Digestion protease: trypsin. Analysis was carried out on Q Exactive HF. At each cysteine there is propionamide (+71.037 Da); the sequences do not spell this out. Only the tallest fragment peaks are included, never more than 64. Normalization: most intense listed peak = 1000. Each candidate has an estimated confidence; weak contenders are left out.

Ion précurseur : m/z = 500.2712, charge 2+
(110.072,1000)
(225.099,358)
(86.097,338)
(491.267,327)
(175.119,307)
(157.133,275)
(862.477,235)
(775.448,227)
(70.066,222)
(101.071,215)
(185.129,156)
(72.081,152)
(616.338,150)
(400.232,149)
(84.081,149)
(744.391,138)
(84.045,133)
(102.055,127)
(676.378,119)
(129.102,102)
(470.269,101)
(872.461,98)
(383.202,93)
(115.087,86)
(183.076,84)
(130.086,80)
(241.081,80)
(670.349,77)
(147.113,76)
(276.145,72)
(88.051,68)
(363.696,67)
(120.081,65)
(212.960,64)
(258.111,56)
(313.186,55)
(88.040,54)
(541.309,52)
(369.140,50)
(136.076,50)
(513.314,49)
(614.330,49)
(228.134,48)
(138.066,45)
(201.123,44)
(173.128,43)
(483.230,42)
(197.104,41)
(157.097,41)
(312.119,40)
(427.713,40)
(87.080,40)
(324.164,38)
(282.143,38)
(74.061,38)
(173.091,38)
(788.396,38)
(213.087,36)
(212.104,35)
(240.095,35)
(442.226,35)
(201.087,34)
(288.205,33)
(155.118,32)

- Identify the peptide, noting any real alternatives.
  HSVYIPQR
Posterior probability: 99%
Also possible: nothing close

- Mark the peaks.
  70.066 is imm P | 72.081 is imm V | 84.045 is imm Q-NH3 | 86.097 is imm L/I | 101.071 is imm Q | 110.072 is imm H | 136.076 is imm Y | 175.119 is y1 | 197.104 is a2 | 225.099 is b2 | 324.164 is b3 | 383.202 is y3-NH3 | 400.232 is y3 | 491.267 is precursor-H2O^2 | 513.314 is y4 | 676.378 is y5 | 775.448 is y6 | 862.477 is y7

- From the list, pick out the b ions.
  b2 and b3.